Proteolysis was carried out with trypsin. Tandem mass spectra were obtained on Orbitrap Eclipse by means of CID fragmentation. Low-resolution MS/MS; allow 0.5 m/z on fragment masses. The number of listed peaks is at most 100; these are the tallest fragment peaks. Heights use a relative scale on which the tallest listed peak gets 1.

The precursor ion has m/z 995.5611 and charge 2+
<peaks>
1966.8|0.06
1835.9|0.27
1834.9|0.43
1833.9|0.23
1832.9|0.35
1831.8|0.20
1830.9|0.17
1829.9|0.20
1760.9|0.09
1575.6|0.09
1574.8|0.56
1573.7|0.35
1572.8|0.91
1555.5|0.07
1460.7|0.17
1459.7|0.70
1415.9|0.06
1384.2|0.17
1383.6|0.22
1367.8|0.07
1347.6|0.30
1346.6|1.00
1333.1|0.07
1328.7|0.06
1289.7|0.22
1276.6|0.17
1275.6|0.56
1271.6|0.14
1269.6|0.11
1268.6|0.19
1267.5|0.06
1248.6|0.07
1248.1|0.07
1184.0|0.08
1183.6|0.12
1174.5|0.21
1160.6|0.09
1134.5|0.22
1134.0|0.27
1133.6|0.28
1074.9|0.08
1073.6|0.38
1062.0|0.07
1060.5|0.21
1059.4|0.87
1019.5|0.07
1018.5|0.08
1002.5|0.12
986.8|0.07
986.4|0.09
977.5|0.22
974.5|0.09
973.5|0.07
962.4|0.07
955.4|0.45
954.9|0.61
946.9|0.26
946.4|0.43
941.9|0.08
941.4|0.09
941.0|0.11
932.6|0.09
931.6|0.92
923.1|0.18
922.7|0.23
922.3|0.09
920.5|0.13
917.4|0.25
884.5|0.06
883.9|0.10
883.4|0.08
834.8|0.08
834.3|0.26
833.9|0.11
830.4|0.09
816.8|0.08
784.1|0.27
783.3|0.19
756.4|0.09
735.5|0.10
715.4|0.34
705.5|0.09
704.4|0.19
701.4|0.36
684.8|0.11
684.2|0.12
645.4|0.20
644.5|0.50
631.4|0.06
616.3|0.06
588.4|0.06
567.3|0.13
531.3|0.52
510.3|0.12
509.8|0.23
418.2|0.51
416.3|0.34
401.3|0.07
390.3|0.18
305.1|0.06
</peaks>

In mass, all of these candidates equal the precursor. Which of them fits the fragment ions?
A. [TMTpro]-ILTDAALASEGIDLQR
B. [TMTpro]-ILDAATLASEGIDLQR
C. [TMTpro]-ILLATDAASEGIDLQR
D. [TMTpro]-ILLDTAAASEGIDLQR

Choice C, [TMTpro]-ILLATDAASEGIDLQR.

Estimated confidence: 99%
Interpreted peaks: 416.3 = y3 | 701.4 = y6 | 830.4 = y7 | 917.4 = y8 | 1059.4 = y10 | 1174.5 = y11 | 1275.6 = y12 | 1346.6 = y13 | 1459.7 = y14 | 1572.8 = y15 | 418.2 = b1 | 644.5 = b3 | 715.4 = b4 | 931.6 = b6 | 1002.5 = b7 | 1073.6 = b8 | 1160.6 = b9 | 1289.7 = b10 | 1574.8 = b13 | 1271.6 = b10-H2O | 1328.7 = b11-H2O | 390.3 = a1 | 616.3 = a3 | 974.5 = a7 | 531.3 = b2 or y4 | 986.4 = p-H2O++ | 645.4 = b3 M+1 | 932.6 = b6 M+1 | 1060.5 = y10 M+1 | 1276.6 = y12 M+1 | 1347.6 = y13 M+1 | 1460.7 = y14 M+1 | 1573.7 = y15 M+1 | 1575.6 = b13 M+1